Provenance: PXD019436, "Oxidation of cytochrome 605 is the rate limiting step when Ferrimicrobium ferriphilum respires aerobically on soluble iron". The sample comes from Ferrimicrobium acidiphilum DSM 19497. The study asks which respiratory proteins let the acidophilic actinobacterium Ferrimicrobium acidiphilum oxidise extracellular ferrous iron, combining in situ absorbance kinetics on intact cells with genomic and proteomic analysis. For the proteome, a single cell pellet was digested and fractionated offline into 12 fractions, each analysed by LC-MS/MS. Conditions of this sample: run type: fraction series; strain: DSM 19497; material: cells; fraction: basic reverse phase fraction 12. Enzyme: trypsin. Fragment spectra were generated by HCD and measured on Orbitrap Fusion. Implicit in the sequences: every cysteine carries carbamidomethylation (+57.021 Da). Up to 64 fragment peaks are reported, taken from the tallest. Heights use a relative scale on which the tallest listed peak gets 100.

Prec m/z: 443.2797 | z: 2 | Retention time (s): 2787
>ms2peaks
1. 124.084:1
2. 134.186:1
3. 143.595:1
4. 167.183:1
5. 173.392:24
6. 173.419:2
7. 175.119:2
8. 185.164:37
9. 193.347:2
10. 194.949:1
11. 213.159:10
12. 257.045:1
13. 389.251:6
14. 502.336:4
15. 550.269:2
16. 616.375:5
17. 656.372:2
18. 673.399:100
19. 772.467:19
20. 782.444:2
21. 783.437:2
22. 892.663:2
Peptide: LVGNLTIR
Certainty: near certain, 99%
Close rivals: none in contention
Calculated monoisotopic mass: 884.5444 Da
Share of listed intensity explained: 81%
Backbone bonds with an ion: 6 of 7
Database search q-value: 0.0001
Neutral mass: 884.545 Da
Annotated peaks: 175.12 y(1); 185.16 a(2); 213.16 b(2); 389.25 y(3); 502.34 y(4); 616.38 y(5); 656.37 y(6)-NH3; 673.40 y(6); 772.47 y(7)